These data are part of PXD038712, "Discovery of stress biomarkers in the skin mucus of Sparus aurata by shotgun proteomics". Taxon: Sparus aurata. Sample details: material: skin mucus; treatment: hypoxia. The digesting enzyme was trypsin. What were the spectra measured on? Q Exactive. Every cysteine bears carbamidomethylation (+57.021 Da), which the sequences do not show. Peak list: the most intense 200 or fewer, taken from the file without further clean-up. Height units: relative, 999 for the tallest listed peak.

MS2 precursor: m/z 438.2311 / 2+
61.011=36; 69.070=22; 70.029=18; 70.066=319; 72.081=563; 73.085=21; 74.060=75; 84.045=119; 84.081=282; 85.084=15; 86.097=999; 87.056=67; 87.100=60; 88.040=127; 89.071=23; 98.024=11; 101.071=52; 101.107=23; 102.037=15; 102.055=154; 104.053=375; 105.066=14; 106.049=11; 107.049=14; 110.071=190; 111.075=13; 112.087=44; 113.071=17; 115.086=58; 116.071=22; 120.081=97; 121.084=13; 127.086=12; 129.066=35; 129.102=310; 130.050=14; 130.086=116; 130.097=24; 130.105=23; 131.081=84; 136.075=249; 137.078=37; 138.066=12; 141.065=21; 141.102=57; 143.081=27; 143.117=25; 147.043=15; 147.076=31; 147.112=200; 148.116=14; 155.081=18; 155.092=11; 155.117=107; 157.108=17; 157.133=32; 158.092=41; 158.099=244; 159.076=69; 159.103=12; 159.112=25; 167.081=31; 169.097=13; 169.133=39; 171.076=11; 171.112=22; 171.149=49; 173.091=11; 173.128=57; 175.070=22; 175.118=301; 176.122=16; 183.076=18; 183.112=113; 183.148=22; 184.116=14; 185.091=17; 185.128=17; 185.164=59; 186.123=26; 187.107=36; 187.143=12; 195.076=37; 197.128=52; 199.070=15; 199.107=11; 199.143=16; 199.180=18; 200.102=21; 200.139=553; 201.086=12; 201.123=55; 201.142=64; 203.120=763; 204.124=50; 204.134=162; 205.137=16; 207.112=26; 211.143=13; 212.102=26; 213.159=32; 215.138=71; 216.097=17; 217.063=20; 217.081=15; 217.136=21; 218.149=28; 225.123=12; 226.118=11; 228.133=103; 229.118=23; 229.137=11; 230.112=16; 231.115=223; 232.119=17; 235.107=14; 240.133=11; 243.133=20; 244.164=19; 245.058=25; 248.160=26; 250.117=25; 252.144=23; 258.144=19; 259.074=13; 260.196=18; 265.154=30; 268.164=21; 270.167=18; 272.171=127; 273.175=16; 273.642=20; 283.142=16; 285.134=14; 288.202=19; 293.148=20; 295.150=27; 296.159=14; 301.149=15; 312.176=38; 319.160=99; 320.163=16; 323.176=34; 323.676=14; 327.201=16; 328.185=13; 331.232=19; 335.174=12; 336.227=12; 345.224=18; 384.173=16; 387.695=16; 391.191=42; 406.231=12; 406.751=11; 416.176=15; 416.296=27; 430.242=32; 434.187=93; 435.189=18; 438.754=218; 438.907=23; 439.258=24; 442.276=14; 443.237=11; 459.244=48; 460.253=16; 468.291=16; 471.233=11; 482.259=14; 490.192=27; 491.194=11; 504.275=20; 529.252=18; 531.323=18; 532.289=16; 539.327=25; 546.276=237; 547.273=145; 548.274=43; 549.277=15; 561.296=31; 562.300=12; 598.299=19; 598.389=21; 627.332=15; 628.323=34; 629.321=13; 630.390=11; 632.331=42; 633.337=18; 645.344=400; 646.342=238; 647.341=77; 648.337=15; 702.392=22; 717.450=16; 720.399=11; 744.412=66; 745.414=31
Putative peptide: MVVSFHR
Probability correct: 99%
Chemical formula: C39H62N12O9S
Theoretical neutral mass: 874.4483 Da
Error: -0.8 ppm
Share of listed intensity explained: 30%
Cleavages seen: 6 of 6
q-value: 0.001
Species: Sparus aurata
Precursor neutral mass: 874.448 Da
Residues the ladder does not order: none
Annotation:
203.120: a2
72.081: immonium V
645.344: y5
104.053: immonium M
175.118: y1
546.276: y4
231.115: b2
110.071: immonium H
120.081: immonium F
744.412: y6
204.124: a2+i
459.244: y3
112.087: immonium R-NH3
158.092: y1-NH3
312.176: y2
628.323: y5-NH3
323.176: y5(2+)
745.414: y6+i
295.150: y2-NH3
73.085: immonium V+i
273.642: y4(2+)
529.252: y4-NH3
232.119: b2+i
157.108: y1-H2O
176.122: y1+i
627.332: y5-H2O
323.676: y5(2+)+i
121.084: immonium F+i
111.075: immonium H+i
629.321: y5-NH3+i
471.233: int(VSFH)
Likely also present: NIVLDDGK (2+), giving y1 147.112, y2 204.134, b2 228.133, y3 319.160, b3 327.201, y4 434.187, y5 547.273, y6 646.342